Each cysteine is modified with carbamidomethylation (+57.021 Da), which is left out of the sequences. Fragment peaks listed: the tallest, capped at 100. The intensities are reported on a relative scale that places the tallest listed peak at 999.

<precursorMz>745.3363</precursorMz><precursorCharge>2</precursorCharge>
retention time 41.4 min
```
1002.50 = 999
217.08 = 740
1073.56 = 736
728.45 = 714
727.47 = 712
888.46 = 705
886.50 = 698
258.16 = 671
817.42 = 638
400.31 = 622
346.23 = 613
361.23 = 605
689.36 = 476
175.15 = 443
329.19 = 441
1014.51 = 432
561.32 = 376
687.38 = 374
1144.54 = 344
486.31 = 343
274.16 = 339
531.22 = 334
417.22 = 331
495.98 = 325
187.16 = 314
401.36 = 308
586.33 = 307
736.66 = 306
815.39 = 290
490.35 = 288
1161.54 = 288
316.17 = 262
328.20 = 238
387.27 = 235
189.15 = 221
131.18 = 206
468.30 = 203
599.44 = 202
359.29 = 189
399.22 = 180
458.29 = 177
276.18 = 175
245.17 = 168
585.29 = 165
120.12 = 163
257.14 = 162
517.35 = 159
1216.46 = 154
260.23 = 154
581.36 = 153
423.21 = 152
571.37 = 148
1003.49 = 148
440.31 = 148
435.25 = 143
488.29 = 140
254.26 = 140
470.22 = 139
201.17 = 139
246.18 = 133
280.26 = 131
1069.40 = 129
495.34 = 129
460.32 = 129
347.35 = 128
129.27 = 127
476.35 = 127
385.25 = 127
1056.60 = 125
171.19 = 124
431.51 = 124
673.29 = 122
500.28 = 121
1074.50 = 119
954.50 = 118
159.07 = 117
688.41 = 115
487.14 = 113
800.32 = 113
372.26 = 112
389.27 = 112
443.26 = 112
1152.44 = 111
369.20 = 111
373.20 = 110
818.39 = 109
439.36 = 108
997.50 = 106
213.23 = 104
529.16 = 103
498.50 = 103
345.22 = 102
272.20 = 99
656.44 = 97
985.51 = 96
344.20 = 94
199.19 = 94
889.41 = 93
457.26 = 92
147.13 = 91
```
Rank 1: TDEAANAQQAEWR
Match confidence: 99%
Other possibilities: nothing close
Modifications: none | Monoisotopic mass: 1488.6593 Da | Error: -0.9 ppm | Explained intensity: 40% | Cleavages seen: 11 of 12 | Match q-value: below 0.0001
Peak assignments: y1 175.15, y2 361.23, y3 490.35, y4 561.32, y5 689.36, y6 817.42, y7 888.46, y8 1002.50, y9 1073.56, y10 1144.54, b2 217.08, b3 346.23, b4 417.22, b5 488.29, b7 673.29, y2-NH3 344.20, y8-NH3 985.51, b2-H2O 199.19, b3-H2O 328.20, b4-H2O 399.22, b5-H2O 470.22, b6-NH3 585.29, a2 189.15, a4 389.27, a5 460.32, precursor-H2O++ 736.66, W immonium 159.07, y6 isotope 818.39, y7 isotope 889.41, y8 isotope 1003.49, y9 isotope 1074.50

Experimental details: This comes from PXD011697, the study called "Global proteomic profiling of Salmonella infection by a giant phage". The study asks whether mass spectrometry can characterise the proteome of the giant Salmonella phage SPN3US during liquid infection of Salmonella Typhimurium. Cultures were infected with phage or mock-infected with buffer and sampled at several time points after infection. Whole-cell proteins were separated by SDS-PAGE and each lane was cut into slices for LC-MS/MS. Experimental condition: organism: Salmonella enterica serovar Typhimurium; material: cells; medium: M9CA medium with glucose. The enzyme used for digestion was trypsin. Spectra from Orbitrap Fusion Lumos. Fragment masses are of low resolution, good to about 0.5 m/z.